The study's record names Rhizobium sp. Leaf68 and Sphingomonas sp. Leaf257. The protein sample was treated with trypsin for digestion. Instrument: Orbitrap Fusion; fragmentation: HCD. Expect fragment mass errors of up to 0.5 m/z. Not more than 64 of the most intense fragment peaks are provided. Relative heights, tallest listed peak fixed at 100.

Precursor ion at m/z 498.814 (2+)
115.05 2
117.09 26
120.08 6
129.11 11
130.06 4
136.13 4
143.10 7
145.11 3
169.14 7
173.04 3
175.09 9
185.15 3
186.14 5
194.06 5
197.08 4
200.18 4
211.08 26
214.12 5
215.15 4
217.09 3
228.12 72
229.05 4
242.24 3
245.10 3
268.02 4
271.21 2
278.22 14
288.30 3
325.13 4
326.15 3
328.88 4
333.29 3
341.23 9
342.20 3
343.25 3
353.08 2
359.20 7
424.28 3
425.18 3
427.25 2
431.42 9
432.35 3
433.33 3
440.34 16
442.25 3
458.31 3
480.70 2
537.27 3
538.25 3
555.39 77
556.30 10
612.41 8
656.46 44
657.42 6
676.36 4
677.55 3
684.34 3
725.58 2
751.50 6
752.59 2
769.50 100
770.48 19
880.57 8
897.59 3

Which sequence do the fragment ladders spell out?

Precursor m/z 498.814, charge 2+, neutral mass 995.613 Da.

y series, C-terminal residue first, counted from water plus a proton (19.018):
y1 175.09: +156.07 = R
y2 288.30: +113.21 = L/I
y3 359.20: +70.90 = A
y4 458.31: +99.11 = V
y5 555.39: +97.08 = P
y6 656.46: +101.07 = T
y7 769.50: +113.04 = L/I
y8 897.59: +128.09 = K/Q
From the last y ion up to MH+: 99.03 = V

The b ions, taken from the N-terminus, build up from a proton (1.007):
b2 228.12: +227.11 = perhaps A + R, or K/Q + V, or L/I + N (order unknown)
b3 341.23: +113.11 = L/I
b4 442.25: +101.02 = T

Sequence matched: VQLTPVAIR (theoretical mass 995.613 Da). Caveat: nothing in these steps tells L from I or K from Q.

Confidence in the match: confident
Annotation: 175.09: y1, 288.30: y2, 359.20: y3, 458.31: y4, 555.39: y5, 278.22: y5^2+, 656.46: y6, 769.50: y7, 897.59: y8, 228.12: b2, 341.23: b3, 442.25: b4, 271.21: y2-NH3, 751.50: y7-H2O, 880.57: y8-NH3, 211.08: b2-NH3, 424.28: b4-H2O, 200.18: a2, 440.34: y4-H2O or y8-H2O^2+, 556.30: y5 13C, 657.42: y6 13C, 752.59: y7-H2O 13C, 770.48: y7 13C